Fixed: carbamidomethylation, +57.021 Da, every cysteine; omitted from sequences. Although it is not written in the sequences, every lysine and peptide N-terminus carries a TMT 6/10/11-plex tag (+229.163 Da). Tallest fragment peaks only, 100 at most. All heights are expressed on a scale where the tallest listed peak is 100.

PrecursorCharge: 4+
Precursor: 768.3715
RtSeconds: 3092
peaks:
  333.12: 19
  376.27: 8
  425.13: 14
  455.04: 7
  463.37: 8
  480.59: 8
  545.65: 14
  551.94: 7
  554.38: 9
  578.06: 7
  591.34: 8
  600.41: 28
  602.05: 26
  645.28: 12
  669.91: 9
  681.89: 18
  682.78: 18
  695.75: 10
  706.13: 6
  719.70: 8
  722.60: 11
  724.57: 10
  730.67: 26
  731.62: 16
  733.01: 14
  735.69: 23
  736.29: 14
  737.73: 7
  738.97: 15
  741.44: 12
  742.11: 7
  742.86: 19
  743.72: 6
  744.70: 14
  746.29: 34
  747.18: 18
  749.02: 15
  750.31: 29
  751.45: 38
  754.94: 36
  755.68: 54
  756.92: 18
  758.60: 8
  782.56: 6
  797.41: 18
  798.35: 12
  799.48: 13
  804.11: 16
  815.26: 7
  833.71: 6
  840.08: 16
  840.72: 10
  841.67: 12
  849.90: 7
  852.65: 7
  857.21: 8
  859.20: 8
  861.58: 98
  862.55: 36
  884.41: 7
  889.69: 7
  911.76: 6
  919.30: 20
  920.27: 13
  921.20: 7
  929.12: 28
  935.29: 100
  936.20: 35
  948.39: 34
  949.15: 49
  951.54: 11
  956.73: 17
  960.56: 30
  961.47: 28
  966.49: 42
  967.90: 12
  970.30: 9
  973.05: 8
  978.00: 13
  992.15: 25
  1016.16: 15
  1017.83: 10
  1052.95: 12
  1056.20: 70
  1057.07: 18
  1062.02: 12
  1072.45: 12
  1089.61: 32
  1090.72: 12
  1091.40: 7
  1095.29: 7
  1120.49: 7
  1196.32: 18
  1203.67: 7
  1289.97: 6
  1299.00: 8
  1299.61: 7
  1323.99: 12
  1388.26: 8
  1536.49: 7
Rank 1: APKEEADYEDDFLEYDQEHIR
ID confidence: very high, 99%
Calculated monoisotopic mass: 3069.4609 Da
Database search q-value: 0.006
Protein: Endoribonuclease Dicer (DICER1, Q9UPY3)
Protein's organism: Homo sapiens
Residues whose order the peaks leave open: A1-K3, E4-D7, D16-Q17, H19-I20
Peak assignments: 935.29 = b12^2, 861.58 = b11^2, 1056.20 = b14^2, 755.68 = b3, 966.49 = b20^3, 746.29 = b9^2, 1089.61 = y8, 960.56 = y7, 600.41 = b7^2, 602.05 = y9^2, 797.41 = y6, 681.89 = b8^2, 804.11 = b10^2, 733.01 = y11^2, 1090.72 = y8 M+1, 1323.99 = b18^2, 798.35 = y6 M+1, 554.38 = y4, 852.65 = b11-H2O^2

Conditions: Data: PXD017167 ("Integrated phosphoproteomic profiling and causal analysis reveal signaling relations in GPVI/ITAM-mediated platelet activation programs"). The sample is from Homo sapiens. The study maps phosphorylation signaling events during GPVI/ITAM-mediated stimulation of human platelets using a TMT-based phosphoproteomics workflow with causal inference analysis. Washed platelets from healthy donors were stimulated with the GPVI agonist CRP-XL under two conditions (with or without secondary-mediator inhibitors, both with Integrilin), and the multiplexed samples were enriched for phosphotyrosine peptides and then for phosphopeptides with TiO2. Experimental condition: material: washed platelets; clinical group: healthy; extract: phosphotyrosine immunoaffinity enriched peptides. Protein cleavage by trypsin. The data were collected using CID fragmentation. The fragment scans are low resolution (about ±0.5 m/z).